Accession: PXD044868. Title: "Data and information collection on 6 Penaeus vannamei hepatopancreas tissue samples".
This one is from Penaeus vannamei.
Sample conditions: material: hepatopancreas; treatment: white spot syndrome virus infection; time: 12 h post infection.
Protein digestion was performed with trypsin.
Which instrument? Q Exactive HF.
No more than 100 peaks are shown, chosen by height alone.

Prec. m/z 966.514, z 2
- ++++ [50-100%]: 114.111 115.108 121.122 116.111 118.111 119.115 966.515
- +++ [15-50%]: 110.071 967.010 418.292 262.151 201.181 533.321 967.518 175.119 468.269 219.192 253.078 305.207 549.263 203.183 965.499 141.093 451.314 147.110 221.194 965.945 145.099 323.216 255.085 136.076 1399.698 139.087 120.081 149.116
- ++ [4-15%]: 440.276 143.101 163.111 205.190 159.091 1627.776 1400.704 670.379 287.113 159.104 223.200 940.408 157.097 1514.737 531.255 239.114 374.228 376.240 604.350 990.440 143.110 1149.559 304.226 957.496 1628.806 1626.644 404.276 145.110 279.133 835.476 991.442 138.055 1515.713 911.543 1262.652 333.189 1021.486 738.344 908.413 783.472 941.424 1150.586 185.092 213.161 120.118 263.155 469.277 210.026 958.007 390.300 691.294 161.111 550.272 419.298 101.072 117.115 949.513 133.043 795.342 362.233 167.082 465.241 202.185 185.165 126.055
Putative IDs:
- (+304.21)-IDHIQLIMDSETGR (99%)
Protein: Putative RNA-binding protein 39 isoform X7 (C7M84_021484, A0A423S9F2); Order not fixed by the main ion series: M8-D9, S10-E11, T12-G13
Annotation: 101.072 (Q immonium), 110.071 (H immonium), 114.111 (reporter), 115.108 (reporter), 116.111 (reporter), 117.115 (reporter), 118.111 (reporter), 119.115 (reporter), 120.118 (reporter), 121.122 (reporter), 175.119 (y1), 333.189 (y3), 390.300 (a1), 418.292 (b1), 419.298 (b1 iso1), 531.255 (y5-H2O), 533.321 (b2), 549.263 (y5), 670.379 (b3), 783.472 (b4), 795.342 (y7), 908.413 (y8), 911.543 (b5), 957.496 (p-H2O^2+), 966.515 (p^2+), 967.010 (p^2+ iso1), 967.518 (p^2+ iso2), 1021.486 (y9), 1149.559 (y10), 1262.652 (y11), 1399.698 (y12), 1400.704 (y12 iso1), 1514.737 (y13)